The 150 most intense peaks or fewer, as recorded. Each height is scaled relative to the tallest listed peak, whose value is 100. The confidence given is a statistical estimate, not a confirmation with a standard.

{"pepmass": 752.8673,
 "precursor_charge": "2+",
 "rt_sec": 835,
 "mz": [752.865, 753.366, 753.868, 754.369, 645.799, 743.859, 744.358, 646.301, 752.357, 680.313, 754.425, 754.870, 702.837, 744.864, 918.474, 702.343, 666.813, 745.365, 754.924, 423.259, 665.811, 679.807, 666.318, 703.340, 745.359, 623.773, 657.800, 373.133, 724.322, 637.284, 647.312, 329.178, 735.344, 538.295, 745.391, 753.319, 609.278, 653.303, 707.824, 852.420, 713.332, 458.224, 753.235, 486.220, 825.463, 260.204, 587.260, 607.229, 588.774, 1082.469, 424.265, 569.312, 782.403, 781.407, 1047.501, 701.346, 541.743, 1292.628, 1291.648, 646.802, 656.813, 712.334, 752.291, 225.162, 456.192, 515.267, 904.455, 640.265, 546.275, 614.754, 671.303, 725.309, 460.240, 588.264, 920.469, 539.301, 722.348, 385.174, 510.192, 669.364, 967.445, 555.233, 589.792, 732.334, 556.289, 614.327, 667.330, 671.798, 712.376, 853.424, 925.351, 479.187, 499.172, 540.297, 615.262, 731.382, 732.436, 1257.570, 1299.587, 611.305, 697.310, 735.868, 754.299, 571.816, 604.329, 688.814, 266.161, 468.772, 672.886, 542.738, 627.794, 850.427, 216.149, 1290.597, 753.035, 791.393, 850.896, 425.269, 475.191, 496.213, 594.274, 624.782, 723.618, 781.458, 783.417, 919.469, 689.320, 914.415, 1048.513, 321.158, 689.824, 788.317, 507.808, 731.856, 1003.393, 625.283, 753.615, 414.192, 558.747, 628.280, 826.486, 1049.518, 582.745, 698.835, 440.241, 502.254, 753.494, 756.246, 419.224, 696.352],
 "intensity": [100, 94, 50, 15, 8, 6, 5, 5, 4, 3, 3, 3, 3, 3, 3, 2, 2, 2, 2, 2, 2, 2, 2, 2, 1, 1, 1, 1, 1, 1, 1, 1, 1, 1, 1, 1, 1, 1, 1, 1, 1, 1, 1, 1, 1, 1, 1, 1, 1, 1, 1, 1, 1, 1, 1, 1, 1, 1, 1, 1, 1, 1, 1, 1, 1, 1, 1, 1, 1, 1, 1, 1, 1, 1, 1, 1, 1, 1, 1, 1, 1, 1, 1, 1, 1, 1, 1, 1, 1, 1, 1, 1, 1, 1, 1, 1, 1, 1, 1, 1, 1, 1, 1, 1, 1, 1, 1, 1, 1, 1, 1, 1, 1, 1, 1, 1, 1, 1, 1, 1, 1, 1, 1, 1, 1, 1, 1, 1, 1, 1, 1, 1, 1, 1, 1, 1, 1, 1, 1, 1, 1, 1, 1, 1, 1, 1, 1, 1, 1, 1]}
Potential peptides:
1. TLNEEHKDDYLK (0.99)
Modifications: none | Molecular formula: C65H101N17O24 | Precursor mass error: -0.3 ppm | Order not fixed by the main ion series: Y10-L11
Assigned peaks:
y3 423.259
y4 538.295
y5 653.303
y6 781.407
y7 918.474
y8 1047.501
y9^2 588.774
y10 1290.597
y10^2 645.799
y11^2 702.343
b3 329.178
b4 458.224
b5 587.260
b6 724.322
b7 852.420
b8 967.445
b9 1082.469
b9^2 541.743
b11^2 679.807
y10-NH3^2 637.284
b10-NH3^2 614.754
b11-NH3^2 671.303
parent-H2O^2 743.859
parent^2 752.865
internal HK 266.161
internal NEE 373.133
internal LNEE 486.220
internal HKDD 496.213
internal NEEH 510.192
y3 isotope 424.265
y3 2nd isotope 425.269
y4 isotope 539.301
b5 isotope 588.264
y10^2 isotope 646.301
y10^2 2nd isotope 646.802
parent-H2O^2 isotope 744.358
parent-H2O^2 2nd isotope 744.864
parent-H2O^2 3rd isotope 745.359
parent-H2O^2 3rd isotope 745.365
b7 isotope 853.424
y8 isotope 1048.513
y8 2nd isotope 1049.518

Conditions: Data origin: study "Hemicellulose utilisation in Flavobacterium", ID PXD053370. Sample organism: Flavobacterium sp. F52. Sample conditions: material: whole cells; medium: minimal A medium with glucose. The enzyme used for digestion was trypsin. Instrument of acquisition: Orbitrap Fusion.